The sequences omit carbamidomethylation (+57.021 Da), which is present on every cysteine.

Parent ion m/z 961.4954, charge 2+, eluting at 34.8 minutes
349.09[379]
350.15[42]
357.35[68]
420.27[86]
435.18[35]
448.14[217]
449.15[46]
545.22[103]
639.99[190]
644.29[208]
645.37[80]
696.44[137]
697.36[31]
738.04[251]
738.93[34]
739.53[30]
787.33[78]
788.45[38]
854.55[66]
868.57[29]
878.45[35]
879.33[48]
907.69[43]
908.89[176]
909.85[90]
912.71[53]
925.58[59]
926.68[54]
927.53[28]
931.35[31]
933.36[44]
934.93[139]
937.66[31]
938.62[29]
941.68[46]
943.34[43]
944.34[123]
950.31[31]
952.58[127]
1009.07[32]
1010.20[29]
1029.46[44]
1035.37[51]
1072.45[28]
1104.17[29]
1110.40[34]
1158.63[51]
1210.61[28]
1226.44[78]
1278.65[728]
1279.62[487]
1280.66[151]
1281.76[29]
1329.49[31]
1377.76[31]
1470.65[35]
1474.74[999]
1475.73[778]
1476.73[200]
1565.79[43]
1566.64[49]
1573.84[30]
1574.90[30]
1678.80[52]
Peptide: CGMVPVPEDQLPLELPK, probability 99%
Modifications: only the fixed ones; Elemental formula: C85H140N20O26S2; Error: +3.8 ppm; Matched intensity: 71%; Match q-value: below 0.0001; From protein: Leucine--tRNA ligase (leuS, A0ABT5UUW2); Position in protein: 440-456; Organism: Eubacterium limosum; Neutral mass: 1920.976 Da; Residues whose order the peaks leave open: C1-M3, P7-D9, Q10-L11, P12-E14, P16-K17
Peak labels:
349.09[379] <b3>
350.15[42] <b3 13C>
357.35[68] <y3>
420.27[86] <a4>
435.18[35] <unassigned>
448.14[217] <b4>
449.15[46] <b4 13C>
545.22[103] <b5>
639.99[190] <y11(2+)>
644.29[208] <b6>
645.37[80] <b6 13C>
696.44[137] <y6>
697.36[31] <y6 13C>
738.04[251] <y13(2+)>
738.93[34] <unassigned>
739.53[30] <unassigned>
787.33[78] <unassigned>
788.45[38] <unassigned>
854.55[66] <unassigned>
868.57[29] <unassigned>
878.45[35] <unassigned>
879.33[48] <unassigned>
907.69[43] <unassigned>
908.89[176] <unassigned>
909.85[90] <unassigned>
912.71[53] <unassigned>
925.58[59] <unassigned>
926.68[54] <unassigned>
927.53[28] <unassigned>
931.35[31] <unassigned>
933.36[44] <unassigned>
934.93[139] <unassigned>
937.66[31] <y8>
938.62[29] <unassigned>
941.68[46] <unassigned>
943.34[43] <unassigned>
944.34[123] <unassigned>
950.31[31] <unassigned>
952.58[127] <precursor-18(2+)>
1009.07[32] <unassigned>
1010.20[29] <unassigned>
1029.46[44] <unassigned>
1035.37[51] <unassigned>
1072.45[28] <unassigned>
1104.17[29] <unassigned>
1110.40[34] <unassigned>
1158.63[51] <unassigned>
1210.61[28] <unassigned>
1226.44[78] <b11>
1278.65[728] <y11>
1279.62[487] <y11 13C>
1280.66[151] <unassigned>
1281.76[29] <unassigned>
1329.49[31] <unassigned>
1377.76[31] <y12>
1470.65[35] <unassigned>
1474.74[999] <y13>
1475.73[778] <y13 13C>
1476.73[200] <unassigned>
1565.79[43] <b14>
1566.64[49] <b14 13C>
1573.84[30] <y14>
1574.90[30] <y14 13C>
1678.80[52] <b15>

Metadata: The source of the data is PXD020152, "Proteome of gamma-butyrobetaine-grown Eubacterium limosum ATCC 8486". This sample is of Eubacterium limosum origin. Sample details: strain: ATCC 8486; genome: CP019962.1; material: cells; treatment: gamma-butyrobetaine as growth substrate; dose: 50 mM; medium: defined anaerobic low salt medium. Digestion of the proteins employed trypsin. Source instrument: Orbitrap Fusion. Expect fragment mass errors of up to 0.5 m/z.